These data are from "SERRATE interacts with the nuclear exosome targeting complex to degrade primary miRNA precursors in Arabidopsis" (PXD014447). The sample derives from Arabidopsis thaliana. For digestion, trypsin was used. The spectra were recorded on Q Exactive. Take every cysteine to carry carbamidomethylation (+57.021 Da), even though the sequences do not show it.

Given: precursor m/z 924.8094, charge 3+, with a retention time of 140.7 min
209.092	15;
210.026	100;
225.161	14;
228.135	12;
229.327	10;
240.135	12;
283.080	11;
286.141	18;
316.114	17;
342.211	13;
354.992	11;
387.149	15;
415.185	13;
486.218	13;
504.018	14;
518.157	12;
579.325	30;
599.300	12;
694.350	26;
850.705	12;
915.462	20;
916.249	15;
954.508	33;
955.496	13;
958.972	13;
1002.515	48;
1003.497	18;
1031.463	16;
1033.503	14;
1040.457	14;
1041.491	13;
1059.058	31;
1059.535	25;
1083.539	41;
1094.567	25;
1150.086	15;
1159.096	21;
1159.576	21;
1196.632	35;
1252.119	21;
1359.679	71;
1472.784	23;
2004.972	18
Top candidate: AVVGEEALSSEDLLYLEFLDKFER, probability 0.90
PTMs: none; Formula: C126H194N28O42; Calculated monoisotopic mass: 2771.3905 Da; Share of listed intensity explained: 55%; Bond coverage: 14 of 23; Measured neutral mass: 2771.406 Da
Marked peaks: 1359.679 = y10, 1002.515 = y16²⁺, 1083.539 = y8, 1196.632 = y9, 954.508 = y7, 1059.058 = y17²⁺, 579.325 = y4, 694.350 = y5, 1094.567 = y18²⁺, 1472.784 = y11, 1159.096 = y19²⁺, 1252.119 = y21²⁺, 915.462 = y14²⁺, 286.141 = VGE internal, 316.114 = GEE internal, 1150.086 = y19-H2O²⁺, 387.149 = GEEA internal, 415.185 = VGEE internal, 958.972 = y15²⁺